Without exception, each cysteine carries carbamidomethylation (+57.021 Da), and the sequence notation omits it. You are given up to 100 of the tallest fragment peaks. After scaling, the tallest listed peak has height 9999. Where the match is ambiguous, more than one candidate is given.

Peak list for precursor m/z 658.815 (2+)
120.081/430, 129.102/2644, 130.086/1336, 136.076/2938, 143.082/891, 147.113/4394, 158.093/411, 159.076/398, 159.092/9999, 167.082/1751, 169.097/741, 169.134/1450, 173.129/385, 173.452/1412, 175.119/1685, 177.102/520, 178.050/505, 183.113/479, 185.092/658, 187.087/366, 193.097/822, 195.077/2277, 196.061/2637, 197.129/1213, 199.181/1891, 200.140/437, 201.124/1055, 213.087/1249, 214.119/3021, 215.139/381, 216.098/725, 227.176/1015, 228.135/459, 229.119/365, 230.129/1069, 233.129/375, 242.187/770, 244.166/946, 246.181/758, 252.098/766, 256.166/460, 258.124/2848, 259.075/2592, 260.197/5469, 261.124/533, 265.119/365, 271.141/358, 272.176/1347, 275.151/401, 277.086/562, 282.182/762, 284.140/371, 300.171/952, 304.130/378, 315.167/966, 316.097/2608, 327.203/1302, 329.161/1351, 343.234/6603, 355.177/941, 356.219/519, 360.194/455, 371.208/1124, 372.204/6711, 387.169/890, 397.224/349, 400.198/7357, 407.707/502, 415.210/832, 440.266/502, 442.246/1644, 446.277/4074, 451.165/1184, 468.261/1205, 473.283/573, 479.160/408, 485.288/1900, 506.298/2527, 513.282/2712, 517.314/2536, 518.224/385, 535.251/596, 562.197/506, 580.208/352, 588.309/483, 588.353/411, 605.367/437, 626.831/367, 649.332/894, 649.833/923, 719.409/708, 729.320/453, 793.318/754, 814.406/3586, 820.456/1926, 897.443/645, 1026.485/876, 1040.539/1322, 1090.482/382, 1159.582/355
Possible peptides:
1. EM(ox)GYTNVYPVK, probability 0.99
Modified residues: oxidation on M2
Elemental formula: C59H89N13O19S
Intensity explained: 25%
From protein: Phosphoglucomutase/phosphomannomutase, alpha/beta/alpha domain II (pgm, D5RAG9)
Residues: 269-279
Precursor neutral mass: 1315.615 Da
Fragment annotation: y(1) at 147.113 | y(2) at 246.181 | y(3) at 343.234 | y(4) at 506.298 | y(5) at 605.367 | y(6) at 719.409 | y(7) at 820.456 | y(9) at 1040.539 | b(2) at 277.086 | y(1)-H2O at 129.102 | y(1)-NH3 at 130.086 | b(2)-CH4SO at 213.087 | b(2)-H2O at 259.075 | b(3)-H2O at 316.097 | b(4)-H2O at 479.160 | b(5)-H2O at 580.208 | b(7)-H2O at 793.318 | internal TNV at 315.167 | internal VYP at 360.194 | Imm-Y at 136.076

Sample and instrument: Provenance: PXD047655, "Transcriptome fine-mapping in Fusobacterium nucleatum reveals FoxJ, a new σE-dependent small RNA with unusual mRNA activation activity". Organism: Fusobacterium nucleatum subsp. nucleatum ATCC 23726. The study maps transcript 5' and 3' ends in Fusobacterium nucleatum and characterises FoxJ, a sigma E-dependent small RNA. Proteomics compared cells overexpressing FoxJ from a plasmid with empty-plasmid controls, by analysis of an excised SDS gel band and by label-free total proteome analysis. The sample: strain: ATCC 23726; material: cells; genome: NZ_CP028109.1. Proteins were subjected to digestion with trypsin. Acquired on Orbitrap Fusion with HCD.